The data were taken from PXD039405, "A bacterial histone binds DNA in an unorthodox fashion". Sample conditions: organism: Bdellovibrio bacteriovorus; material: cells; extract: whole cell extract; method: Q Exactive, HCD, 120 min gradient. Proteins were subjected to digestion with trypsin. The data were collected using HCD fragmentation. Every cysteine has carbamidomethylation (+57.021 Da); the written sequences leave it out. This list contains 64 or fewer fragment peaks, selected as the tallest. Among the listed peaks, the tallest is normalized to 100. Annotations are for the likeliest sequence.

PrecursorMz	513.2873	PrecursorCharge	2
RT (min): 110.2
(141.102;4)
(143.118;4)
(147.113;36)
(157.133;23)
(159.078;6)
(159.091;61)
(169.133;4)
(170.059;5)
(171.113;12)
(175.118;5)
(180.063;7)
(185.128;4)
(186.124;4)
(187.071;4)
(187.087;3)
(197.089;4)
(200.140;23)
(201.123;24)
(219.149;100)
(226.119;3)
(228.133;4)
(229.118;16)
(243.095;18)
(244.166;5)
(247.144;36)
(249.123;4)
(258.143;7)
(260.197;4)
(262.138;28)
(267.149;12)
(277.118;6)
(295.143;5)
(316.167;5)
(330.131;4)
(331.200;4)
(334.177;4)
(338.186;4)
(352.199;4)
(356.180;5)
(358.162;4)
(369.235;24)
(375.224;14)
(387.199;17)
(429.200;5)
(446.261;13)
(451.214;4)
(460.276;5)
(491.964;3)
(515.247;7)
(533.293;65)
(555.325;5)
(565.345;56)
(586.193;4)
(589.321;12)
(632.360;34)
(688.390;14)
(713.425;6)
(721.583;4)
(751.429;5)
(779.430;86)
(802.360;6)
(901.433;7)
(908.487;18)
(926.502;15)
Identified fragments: 147.113 (y_1 +K) | 262.138 (y_2 +D) | 375.224 (y_3 +L) | 446.261 (y_4 +A) | 533.293 (y_5 +S) | 267.149 (y_5++) | 632.360 (y_6 +V) | 779.430 (y_7 +F) | 926.502 (y_8 +F) | 247.144 (b_2 +VF) | 258.143 (y_5-H2O++) | 908.487 (y_8-H2O) | 219.149 (a_2) | 157.133 (internal AL-CO) | 159.078 (internal SA) | 185.128 (internal AL) | 201.123 (internal LD-CO) | 229.118 (internal LD) | 295.143 (internal FF) | 316.167 (internal FVS-H2O) | 334.177 (internal FVS)
Best hit: VFFVSALDK
Estimated confidence: secure
Modifications: none
Calculated monoisotopic mass: 1024.5593 Da
Error: +0.7 ppm
Explained intensity: 58%
Bond coverage: 8 of 8
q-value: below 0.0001
Protein's organism: Bdellovibrio bacteriovorus
Measured neutral mass: 1024.560 Da